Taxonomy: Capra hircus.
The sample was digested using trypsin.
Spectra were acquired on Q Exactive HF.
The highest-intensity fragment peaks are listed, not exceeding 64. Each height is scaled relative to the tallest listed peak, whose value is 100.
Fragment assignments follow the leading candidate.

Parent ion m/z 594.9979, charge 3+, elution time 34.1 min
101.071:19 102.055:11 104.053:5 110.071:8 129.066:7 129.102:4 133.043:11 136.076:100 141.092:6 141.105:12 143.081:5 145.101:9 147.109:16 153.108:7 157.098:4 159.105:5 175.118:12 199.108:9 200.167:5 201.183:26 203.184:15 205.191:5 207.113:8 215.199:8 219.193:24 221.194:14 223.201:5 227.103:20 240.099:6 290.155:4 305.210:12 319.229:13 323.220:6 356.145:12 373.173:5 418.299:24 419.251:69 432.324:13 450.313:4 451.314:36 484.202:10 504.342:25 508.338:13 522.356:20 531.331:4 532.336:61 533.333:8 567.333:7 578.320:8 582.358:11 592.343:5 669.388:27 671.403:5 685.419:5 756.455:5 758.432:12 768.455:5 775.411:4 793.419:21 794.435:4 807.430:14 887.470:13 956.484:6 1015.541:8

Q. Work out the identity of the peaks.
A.
451.314 → y1 +K(+304.21)
582.358 → y2 +M
669.388 → y3 +S
768.455 → y4 +V
419.251 → b1 +(+304.21)-N
532.336 → b2 +I
758.432 → b4 +PE
887.470 → b5 +E
1015.541 → b6 +Q
504.342 → a2
356.145 → int. PEE
484.202 → int. PEEQ
101.071 → imm. Q
102.055 → imm. E
104.053 → imm. M
305.210 → cleaved tag

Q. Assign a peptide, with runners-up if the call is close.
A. (+304.21)-NIPEEQVSMK(+304.21)
P(correct): 99%

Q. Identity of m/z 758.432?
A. The ion observed at m/z 758.432 is b4. It represents the first 4 residues (NIPE), charge 1+.

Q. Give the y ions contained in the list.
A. y1, y2, y3 and y4.